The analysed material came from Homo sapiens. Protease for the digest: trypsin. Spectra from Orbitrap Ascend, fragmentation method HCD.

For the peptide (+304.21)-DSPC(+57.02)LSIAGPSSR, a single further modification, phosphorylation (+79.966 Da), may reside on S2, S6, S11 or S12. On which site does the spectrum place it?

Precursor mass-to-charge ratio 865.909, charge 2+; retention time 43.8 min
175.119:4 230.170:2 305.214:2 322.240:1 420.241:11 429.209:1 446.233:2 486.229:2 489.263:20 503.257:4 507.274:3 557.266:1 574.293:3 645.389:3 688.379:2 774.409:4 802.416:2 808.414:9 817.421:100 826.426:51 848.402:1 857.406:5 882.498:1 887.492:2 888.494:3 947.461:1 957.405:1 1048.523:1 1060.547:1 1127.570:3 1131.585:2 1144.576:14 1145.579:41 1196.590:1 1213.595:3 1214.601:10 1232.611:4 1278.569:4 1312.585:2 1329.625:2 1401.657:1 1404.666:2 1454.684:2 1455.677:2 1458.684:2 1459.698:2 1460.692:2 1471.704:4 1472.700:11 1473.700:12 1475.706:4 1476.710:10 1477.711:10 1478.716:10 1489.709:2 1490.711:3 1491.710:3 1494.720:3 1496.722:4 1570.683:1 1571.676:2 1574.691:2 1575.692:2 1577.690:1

The site turns out to be S2: (+304.21)-DS(+79.97)PC(+57.02)LSIAGPSSR. y(8) at 774.409, y(9) at 887.492 and y(11) at 1144.576 can be matched with the modification on S2, but not with it on S6. Modification at S2 explains y(5) at 503.257, y(8) at 774.409 and y(11) at 1144.576; modification at S11 does not. The observation of y(5) at 503.257, y(8) at 774.409 and y(11) at 1144.576 is consistent with S2 and inconsistent with S12.

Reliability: 99%
Assigned peaks:
175.119 y(1)
305.214 intact tag
420.241 b(1)
429.209 y(4)-NH3
446.233 y(4)
486.229 y(5)-NH3
489.263 b(2)-H3PO4
503.257 y(5)
557.266 y(6)-NH3
574.293 y(6)
774.409 y(8)
887.492 y(9)
957.405 b(5)
1144.576 y(11)
1213.595 y(12)-H3PO4